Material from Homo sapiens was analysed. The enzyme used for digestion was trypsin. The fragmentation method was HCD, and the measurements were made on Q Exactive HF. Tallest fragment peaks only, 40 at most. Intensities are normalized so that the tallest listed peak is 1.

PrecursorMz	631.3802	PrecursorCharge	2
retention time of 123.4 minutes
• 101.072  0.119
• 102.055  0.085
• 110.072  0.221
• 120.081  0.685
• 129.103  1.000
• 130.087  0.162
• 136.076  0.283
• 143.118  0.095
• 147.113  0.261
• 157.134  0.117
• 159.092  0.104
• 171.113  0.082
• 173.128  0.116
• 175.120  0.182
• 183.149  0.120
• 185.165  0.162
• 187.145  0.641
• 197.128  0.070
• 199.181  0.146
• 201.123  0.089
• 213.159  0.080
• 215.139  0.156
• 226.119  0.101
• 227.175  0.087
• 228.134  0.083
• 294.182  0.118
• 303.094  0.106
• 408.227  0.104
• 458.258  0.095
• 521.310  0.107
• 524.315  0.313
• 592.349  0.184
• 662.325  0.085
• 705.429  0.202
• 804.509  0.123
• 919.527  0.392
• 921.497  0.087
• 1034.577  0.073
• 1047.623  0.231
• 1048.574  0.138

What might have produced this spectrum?
TLKDVIALNFK (very strong, 99%)

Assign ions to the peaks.
immonium F: 120.081
y(1)-H2O: 129.103
y(1)-NH3: 130.087
y(1): 147.113
int. VI-CO: 185.165
a(2): 187.145
b(2)-H2O: 197.128
int. VI: 213.159
b(2): 215.139
int. LN: 228.134
y(2): 294.182
y(3): 408.227
b(4): 458.258
y(4): 521.310
y(9)^2: 524.315
y(5): 592.349
y(6): 705.429
y(8): 919.527
y(9): 1047.623

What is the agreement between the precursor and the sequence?
Expected m/z 631.3794; deviation +1.3 ppm.

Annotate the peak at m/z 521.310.
The peak at m/z 521.310 belongs to y(4), i.e. the last 4 residues (LNFK), charge 1+.

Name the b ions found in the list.
b2 and b4.